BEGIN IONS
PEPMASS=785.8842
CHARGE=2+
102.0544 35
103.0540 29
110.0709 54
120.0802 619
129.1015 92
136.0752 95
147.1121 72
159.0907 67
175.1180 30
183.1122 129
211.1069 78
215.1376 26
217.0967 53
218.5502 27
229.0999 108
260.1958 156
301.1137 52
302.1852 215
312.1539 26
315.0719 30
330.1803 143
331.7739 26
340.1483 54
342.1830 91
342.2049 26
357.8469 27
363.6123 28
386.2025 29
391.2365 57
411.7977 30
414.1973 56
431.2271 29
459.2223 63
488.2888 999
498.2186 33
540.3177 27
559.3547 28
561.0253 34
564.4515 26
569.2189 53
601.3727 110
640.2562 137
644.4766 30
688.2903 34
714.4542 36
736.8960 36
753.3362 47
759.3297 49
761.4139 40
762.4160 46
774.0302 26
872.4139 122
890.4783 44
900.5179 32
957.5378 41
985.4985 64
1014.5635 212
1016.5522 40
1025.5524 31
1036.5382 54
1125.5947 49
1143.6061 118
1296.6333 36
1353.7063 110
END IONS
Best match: FS[Phospho]LEGGDALIPMLK (confidence 99%)
PTMs: phosphorylation on S2
Molecular formula: C68H112N15O23PS
Calculated monoisotopic mass: 1569.7514 Da
Intensity explained: 64%
Backbone bonds with an ion: 11 of 13
Observed mass: 1569.754 Da
Order not fixed by the main ion series: F1-S2, D7-A8
Marked peaks:
147.1121	y1
260.1958	y2
391.2365	y3
488.2888	y4
601.3727	y5
714.4542	y6
900.5179	y8
957.5378	y9
1014.5635	y10
1143.6061	y11
315.0719	b2
129.1015	y1-H2O
1125.5947	y11-H2O
217.0967	b2-H3PO4
330.1803	b3-H3PO4
459.2223	b4-H3PO4
688.2903	b7-H3PO4
759.3297	b8-H3PO4
872.4139	b9-H3PO4
985.4985	b10-H3PO4
736.8960	parent-H3PO4++
229.0999	internal PM
301.1137	internal GGDA
342.1830	internal IPM
102.0544	imm E
120.0802	imm F

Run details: The study covers Escherichia coli and Homo sapiens. Purified recombinant PKAc was reduced, alkylated and digested with trypsin (or elastase), then cleaned up on SCX stage tips. Nano-LC on an Easy-Spray C18 column, 60-min gradient, Orbitrap Fusion with HCD data-dependent MS/MS. Experimental condition: material: purified recombinant PKA catalytic subunit; genotype: PKAc W196G; method: nano-LC C18, Orbitrap Fusion, HCD DDA.